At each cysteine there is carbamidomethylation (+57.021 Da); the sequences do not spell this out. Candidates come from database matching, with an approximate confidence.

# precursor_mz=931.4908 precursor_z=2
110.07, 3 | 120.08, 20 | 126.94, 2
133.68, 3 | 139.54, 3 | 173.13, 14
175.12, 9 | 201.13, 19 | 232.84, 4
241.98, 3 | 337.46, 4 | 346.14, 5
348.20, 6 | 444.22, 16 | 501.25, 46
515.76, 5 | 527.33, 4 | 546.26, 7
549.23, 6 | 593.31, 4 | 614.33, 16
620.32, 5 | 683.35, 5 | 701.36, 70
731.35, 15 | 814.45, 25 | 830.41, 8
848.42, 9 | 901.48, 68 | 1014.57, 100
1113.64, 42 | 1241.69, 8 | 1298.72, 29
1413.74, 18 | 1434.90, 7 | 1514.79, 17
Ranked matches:
1. SLFTDGQVLSISLGPGDR 0.99
Calculated monoisotopic mass: 1860.9581 Da | Precursor mass error: +4.8 ppm | Matched intensity: 91% | Bonds covered: 14 of 17 | Source protein: SLAM family member 8 (SLAMF8, Q9P0V8) | Location: 178-195 | Protein's organism: Homo sapiens | Neutral mass: 1860.967 Da
Peak identities: 175.12 (y1), 444.22 (y4), 501.25 (y5), 614.33 (y6), 701.36 (y7), 814.45 (y8), 901.48 (y9), 1014.57 (y10), 1113.64 (y11), 1241.69 (y12), 1298.72 (y13), 1413.74 (y14), 1514.79 (y15), 201.13 (b2), 348.20 (b3), 848.42 (b8), 683.35 (y7-H2O), 546.26 (b5-H2O), 731.35 (b7-H2O), 830.41 (b8-H2O), 173.13 (a2), 120.08 (Imm-F)

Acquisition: Taxonomy: Homo sapiens. Tandem mass spectra were obtained by HCD.